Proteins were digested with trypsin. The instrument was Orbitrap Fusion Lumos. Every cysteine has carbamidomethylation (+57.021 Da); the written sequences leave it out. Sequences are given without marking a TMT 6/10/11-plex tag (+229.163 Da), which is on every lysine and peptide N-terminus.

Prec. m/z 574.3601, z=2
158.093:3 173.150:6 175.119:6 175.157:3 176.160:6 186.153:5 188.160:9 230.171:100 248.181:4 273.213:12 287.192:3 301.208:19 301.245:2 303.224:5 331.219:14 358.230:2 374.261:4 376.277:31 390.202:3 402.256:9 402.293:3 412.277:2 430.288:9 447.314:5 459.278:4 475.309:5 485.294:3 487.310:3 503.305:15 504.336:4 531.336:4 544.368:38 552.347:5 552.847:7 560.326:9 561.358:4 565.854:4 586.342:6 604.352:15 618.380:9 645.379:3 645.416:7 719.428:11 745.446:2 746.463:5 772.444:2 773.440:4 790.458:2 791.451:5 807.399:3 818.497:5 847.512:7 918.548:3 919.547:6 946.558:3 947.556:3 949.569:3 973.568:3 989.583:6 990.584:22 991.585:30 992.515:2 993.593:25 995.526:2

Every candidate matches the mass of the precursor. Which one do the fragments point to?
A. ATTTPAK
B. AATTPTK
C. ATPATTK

Answer: A
The counts of b and y ions that match are 11 for A, 4 for B and 6 for C.

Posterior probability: 0.99
Peak identities:
230.171	tag ion
544.368	y3
376.277	y1
301.208	b1
503.305	b3
604.352	b4
273.213	a1
430.288	y2-NH3
402.256	b2
645.416	y4
847.512	y6
586.342	b4-H2O
746.463	y5
447.314	y2
475.309	a3
374.261	a2
485.294	b3-H2O
772.444	b6